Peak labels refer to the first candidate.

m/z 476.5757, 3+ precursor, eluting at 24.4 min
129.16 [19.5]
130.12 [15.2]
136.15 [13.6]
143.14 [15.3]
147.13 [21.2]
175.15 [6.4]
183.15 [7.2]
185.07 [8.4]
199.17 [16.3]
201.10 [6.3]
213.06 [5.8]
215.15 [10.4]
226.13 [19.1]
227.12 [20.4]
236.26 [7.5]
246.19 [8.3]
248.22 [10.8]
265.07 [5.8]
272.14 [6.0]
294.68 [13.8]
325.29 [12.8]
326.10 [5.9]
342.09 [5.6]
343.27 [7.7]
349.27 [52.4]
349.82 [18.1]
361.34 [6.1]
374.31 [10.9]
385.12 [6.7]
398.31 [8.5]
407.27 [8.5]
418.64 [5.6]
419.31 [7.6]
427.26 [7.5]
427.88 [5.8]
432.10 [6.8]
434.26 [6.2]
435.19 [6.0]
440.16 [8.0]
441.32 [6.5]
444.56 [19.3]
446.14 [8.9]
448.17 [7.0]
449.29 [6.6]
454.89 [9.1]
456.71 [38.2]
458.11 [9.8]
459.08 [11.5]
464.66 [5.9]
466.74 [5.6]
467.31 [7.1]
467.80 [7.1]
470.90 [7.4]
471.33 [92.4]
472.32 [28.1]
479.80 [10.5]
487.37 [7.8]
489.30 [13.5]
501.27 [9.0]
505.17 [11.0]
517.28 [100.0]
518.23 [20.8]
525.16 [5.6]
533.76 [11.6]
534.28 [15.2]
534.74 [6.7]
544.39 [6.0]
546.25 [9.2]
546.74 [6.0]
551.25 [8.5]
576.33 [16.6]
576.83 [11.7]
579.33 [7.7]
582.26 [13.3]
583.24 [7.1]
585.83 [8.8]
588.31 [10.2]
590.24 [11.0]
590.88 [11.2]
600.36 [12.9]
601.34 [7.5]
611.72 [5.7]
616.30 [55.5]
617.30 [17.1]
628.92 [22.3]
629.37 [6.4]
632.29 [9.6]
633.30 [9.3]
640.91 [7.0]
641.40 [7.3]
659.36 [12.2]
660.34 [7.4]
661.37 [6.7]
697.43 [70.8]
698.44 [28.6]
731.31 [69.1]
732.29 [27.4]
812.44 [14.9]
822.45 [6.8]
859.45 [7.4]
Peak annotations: 147.13 [y1], 246.19 [y2], 374.31 [y3], 471.33 [y4], 600.36 [y5], 697.43 [y6], 349.27 [y6++], 812.44 [y7], 456.71 [y8++], 272.14 [b2], 446.14 [b4], 517.28 [b5], 616.30 [b6], 731.31 [b7], 641.40 [b12++], 129.16 [y1-H2O], 489.30 [a5], 472.32 [y4 isotope], 518.23 [b5 isotope], 617.30 [b6 isotope], 698.44 [y6 isotope], 732.29 [b7 isotope]
Suggested sequence: N(deam)RSSAVDPEPQVK
ID confidence: near certain
Precursor error: +0.0 ppm; Protein: Heterochromatin protein 1-binding protein 3 (HP1BP3, Q5SSJ5); Organism: Homo sapiens; Order taken from the database: N1-R2

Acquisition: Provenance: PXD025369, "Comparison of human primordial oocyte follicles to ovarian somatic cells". The sample derives from Homo sapiens. The sample: clinical group: ovarian surgery patients. Digestion: trypsin. Note that the data were acquired on Orbitrap Eclipse with HCD fragmentation. Low-resolution MS/MS; allow 0.5 m/z on fragment masses.